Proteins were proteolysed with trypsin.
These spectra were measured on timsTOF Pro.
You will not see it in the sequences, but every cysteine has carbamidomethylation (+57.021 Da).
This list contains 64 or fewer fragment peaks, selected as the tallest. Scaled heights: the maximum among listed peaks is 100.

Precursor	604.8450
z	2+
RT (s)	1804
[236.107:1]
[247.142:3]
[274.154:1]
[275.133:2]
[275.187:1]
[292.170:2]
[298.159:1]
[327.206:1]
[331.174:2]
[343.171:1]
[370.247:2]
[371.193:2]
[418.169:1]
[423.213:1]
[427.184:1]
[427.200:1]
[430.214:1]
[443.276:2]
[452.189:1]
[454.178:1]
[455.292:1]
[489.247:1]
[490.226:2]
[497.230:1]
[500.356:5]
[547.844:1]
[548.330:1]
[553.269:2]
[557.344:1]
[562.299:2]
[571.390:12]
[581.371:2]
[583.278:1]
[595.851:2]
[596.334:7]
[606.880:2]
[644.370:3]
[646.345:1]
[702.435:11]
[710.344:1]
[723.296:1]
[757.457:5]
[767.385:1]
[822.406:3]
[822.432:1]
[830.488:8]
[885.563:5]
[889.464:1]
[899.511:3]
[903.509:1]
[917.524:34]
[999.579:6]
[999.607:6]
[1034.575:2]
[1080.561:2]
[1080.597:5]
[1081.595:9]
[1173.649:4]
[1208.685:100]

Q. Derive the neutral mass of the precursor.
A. Using (m/z − 1.00728) × 2, the mass is 1207.675 Da.

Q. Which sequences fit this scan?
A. KYSQMAILVR (secure)

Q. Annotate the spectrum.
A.
mz,ion
500.36,y4
571.39,y5 +A
702.44,y6 +M
830.49,y7 +Q
917.52,y8 +S
1080.60,y9 +Y
292.17,b2 +KY
822.41,b7
1034.58,b9 +LV
370.25,y3-NH3
899.51,y8-H2O
274.15,b2-H2O
489.25,b4-H2O
490.23,b4-NH3
595.85,precursor-H2O++
596.33,precursor-NH3++
1208.69,precursor

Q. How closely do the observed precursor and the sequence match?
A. +0.6 ppm, based on a calculated m/z of 604.8446.

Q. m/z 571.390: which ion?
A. The signal at m/z 571.390 corresponds to y5, namely the last 5 residues (AILVR), charge 1+.

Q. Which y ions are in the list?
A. y4, y5, y6, y7, y8 and y9.

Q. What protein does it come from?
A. DNA 3'-5' helicase (uvrD, A0A0H3C7U0), residues 382 to 391.